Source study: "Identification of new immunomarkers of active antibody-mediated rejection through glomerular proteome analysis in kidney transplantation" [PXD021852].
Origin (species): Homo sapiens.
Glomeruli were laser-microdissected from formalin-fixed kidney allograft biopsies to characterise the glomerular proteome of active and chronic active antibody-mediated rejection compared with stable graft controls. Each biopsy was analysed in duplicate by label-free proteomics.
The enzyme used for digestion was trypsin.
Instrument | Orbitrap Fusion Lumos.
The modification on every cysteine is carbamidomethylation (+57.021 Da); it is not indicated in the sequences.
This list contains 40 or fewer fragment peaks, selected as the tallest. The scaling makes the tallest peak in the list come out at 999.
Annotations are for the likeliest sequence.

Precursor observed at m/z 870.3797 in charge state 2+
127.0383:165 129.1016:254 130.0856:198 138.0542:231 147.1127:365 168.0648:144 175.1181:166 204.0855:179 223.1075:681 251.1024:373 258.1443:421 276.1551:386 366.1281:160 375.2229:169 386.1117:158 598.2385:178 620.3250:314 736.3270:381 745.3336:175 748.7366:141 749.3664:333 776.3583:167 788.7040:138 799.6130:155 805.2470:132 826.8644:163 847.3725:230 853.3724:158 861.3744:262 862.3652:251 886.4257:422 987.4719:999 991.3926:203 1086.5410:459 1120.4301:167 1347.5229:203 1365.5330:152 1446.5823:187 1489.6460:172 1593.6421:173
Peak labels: 129.10 is y1-H2O, 130.09 is y1-NH3, 147.11 is y1, 223.11 is a2, 251.10 is b2, 258.14 is y2-H2O, 276.16 is y2, 366.13 is b3, 375.22 is y3, 620.33 is y6, 736.33 is y13-H2O++, 745.33 is y13++, 749.37 is y7, 826.86 is y14++, 861.37 is precursor-H2O++, 886.43 is y8, 987.47 is y9, 991.39 is b8, 1086.54 is y10, 1120.43 is b9, 1347.52 is b12-H2O, 1365.53 is b12, 1446.58 is b13-H2O, 1489.65 is y13, 1593.64 is b14
ID: SYS[Formyl]CQVTHEGSTVEK (high, 90%)
Precursor error: -1.1 ppm | Intensity explained: 75% | Cleavages seen: 11 of 14 | Measured neutral mass: 1738.745 Da